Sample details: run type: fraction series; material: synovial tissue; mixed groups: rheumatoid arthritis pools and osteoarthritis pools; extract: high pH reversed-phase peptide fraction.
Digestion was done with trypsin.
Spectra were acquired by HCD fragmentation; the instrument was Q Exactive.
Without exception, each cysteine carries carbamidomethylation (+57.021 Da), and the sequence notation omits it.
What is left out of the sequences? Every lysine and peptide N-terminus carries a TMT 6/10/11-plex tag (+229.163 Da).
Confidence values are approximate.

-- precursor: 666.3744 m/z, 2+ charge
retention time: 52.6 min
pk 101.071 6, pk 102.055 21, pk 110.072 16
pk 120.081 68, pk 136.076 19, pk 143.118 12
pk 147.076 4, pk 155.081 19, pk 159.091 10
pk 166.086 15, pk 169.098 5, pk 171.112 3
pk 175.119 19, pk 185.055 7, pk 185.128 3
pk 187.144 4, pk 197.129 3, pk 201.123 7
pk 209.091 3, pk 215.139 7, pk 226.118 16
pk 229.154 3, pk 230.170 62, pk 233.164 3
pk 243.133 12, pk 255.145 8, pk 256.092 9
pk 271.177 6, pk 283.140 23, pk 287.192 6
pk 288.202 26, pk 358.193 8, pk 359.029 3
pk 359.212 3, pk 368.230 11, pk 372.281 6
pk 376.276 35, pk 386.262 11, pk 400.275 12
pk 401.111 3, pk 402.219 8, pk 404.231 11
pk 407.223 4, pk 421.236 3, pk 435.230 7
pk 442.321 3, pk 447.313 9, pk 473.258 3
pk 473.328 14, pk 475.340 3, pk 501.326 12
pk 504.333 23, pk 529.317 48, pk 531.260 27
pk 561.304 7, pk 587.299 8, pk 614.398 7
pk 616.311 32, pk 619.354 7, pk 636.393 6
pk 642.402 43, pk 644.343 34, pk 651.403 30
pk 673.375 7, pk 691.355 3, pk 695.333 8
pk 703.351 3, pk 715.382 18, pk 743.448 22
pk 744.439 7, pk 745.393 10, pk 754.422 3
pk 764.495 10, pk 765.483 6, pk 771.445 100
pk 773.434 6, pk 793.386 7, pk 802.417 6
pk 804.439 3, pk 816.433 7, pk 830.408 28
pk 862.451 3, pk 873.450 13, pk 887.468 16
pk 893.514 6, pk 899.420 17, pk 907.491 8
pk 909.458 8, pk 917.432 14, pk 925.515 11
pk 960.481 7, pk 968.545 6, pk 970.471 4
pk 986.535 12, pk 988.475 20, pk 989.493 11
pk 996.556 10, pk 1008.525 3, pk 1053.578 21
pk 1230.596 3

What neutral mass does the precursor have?
Applying (m/z − 1.00728) × 2 yields 1330.734 Da.

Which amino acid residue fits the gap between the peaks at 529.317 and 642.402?
Delta = 113.085; match: leucine or isoleucine (L/I) (residue mass 113.084).

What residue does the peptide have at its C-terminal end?
Phenylalanine (F)

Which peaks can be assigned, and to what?
166.086 → y1
561.304 → y6
287.192 → b1
400.275 → b2
529.317 → b3
642.402 → b4
771.445 → b5
925.515 → b7
996.556 → b8
1053.578 → b9
372.281 → a2
501.326 → a3
743.448 → a5
226.118 → internal PGA
283.140 → internal PGAG
102.055 → imm. E
120.081 → imm. F
230.170 → cleaved tag

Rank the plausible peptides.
{"GLELEPGAGLF": "99%"}

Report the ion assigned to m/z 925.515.
The signal at m/z 925.515 is annotated b7: the first 7 residues (GLELEPG), charge 1+.

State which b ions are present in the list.
b1, b2, b3, b4, b5, b7, b8 and b9.

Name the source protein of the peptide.
Collagen alpha-1(XVIII) chain (COL18A1, P39060), residues 609 to 619.

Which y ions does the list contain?
y1 and y6.